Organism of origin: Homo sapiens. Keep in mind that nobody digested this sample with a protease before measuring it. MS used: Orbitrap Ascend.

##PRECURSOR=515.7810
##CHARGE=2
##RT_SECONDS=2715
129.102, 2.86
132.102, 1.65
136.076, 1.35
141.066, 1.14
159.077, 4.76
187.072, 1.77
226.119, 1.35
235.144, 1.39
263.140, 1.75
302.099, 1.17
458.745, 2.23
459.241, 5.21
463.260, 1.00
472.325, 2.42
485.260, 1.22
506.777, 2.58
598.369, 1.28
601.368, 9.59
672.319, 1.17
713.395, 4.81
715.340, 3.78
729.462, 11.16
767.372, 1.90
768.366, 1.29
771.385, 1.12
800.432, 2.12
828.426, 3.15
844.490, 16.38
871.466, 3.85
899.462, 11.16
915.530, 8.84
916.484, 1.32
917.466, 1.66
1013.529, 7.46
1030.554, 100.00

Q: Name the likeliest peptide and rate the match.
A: {"DADKERLAI": "confident, 99%"}

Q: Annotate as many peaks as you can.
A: 1030.55: parent | 844.49: y7 | 899.46: b8 | 729.46: y6 | 601.37: y5 | 915.53: y8 | 159.08: a2 | 871.47: a8 | 715.34: b6 | 828.43: b7 | 506.78: parent-H2O²⁺ | 472.33: y4 | 800.43: a7 | 187.07: b2 | 132.10: y1 | 302.10: b3

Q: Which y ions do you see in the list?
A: y1, y4, y5, y6, y7 and y8.

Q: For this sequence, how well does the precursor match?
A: Theoretical m/z 515.7800; mass error +1.9 ppm.

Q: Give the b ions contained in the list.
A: b2, b3, b6, b7 and b8.

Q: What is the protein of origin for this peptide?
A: Alpha-actinin-1 (ACTN1, P12814), residues 560 to 568.